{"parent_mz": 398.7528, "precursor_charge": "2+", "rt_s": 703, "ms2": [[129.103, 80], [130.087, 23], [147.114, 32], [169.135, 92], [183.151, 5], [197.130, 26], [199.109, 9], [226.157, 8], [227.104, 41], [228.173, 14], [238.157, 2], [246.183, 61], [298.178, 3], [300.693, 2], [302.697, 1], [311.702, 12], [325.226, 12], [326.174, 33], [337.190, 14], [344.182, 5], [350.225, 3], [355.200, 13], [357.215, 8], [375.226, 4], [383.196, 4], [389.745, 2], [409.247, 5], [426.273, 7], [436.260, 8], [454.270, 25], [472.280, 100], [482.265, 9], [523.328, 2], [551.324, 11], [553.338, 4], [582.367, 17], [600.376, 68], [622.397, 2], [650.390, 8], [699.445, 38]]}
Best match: PVKPEVK (0.99)
Mods: none
Formula: C37H65N9O10
Calculated mass: 795.4854 Da
Error: +7.0 ppm
Explained intensity: 92%
Measured neutral mass: 795.491 Da
Annotation:
- 129.103: y1-H2O
- 130.087: y1-NH3
- 147.114: y1
- 169.135: a2
- 197.130: b2
- 199.109: internal-PE-CO
- 226.157: internal-KP
- 227.104: internal-PE
- 228.173: y2-H2O
- 246.183: y2
- 300.693: y5^2+
- 325.226: b3
- 326.174: internal-PEV
- 337.190: internal-KPE-H2O
- 350.225: y6^2+
- 355.200: internal-KPE
- 357.215: y3-H2O
- 375.226: y3
- 389.745: p-H2O^2+
- 454.270: y4-H2O
- 472.280: y4
- 523.328: a5
- 551.324: b5
- 582.367: y5-H2O
- 600.376: y5
- 622.397: a6
- 650.390: b6
- 699.445: y6

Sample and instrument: This one is from Homo sapiens. The technique used to fragment the peptides was HCD.